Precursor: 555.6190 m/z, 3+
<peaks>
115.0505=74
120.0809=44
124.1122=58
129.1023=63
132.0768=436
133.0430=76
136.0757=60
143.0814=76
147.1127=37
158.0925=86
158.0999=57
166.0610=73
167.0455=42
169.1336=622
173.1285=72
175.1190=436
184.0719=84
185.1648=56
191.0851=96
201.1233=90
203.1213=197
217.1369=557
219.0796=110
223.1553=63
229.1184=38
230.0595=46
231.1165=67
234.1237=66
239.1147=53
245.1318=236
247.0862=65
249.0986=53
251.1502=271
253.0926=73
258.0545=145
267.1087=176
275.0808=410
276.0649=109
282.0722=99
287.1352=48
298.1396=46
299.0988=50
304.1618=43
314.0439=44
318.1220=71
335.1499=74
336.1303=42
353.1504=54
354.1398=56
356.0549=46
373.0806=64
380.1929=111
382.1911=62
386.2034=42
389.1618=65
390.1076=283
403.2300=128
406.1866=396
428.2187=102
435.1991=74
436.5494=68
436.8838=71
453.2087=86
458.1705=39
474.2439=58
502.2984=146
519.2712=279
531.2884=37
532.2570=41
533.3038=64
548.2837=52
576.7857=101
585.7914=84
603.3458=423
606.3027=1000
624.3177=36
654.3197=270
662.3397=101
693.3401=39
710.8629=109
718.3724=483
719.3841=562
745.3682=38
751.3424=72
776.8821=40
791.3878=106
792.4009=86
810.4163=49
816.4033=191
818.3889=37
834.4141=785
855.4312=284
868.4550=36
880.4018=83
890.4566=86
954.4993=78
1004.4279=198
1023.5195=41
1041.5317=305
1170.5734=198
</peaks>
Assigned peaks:
y1 +R 175.1190
y2 +E 304.1618
y3 +V 403.2300
y4 +V 502.2984
y5 +T 603.3458
y6 +D 718.3724
y7 +H 855.4312
y7^2+ 428.2187
y8 +V 954.4993
y9 +S 1041.5317
y10 +E 1170.5734
y10^2+ 585.7914
y11^2+ +H 654.3197
y11^3+ 436.5494
y12^2+ +L 710.8629
b2 +LM 245.1318
b5 +LHE 624.3177
b7 +SV 810.4163
b8^2+ +H 474.2439
y1-17 158.0925
y2-17 287.1352
y3-17 386.2034
y9-18 1023.5195
y10-18^2+ 576.7857
b5-18 606.3027
b6-18 693.3401
b7-18 792.4009
a2 217.1369
HES-18 internal 336.1303
HES internal 354.1398
LHE internal 380.1929
MLH internal 382.1911
HESV internal 453.2087
y11^3+ isotope 436.8838
Interpretation: LMLHESVHDTVVER
ID confidence: 0.99
Mods: none
Precursor mass error: -0.0 ppm
Cleavages seen: 12 of 13

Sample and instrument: organism=Dicentrarchus labrax. Sample conditions: material: liver; time: 85 days of feeding. Proteolytic enzyme: trypsin. Measurements were performed with Q Exactive as the instrument.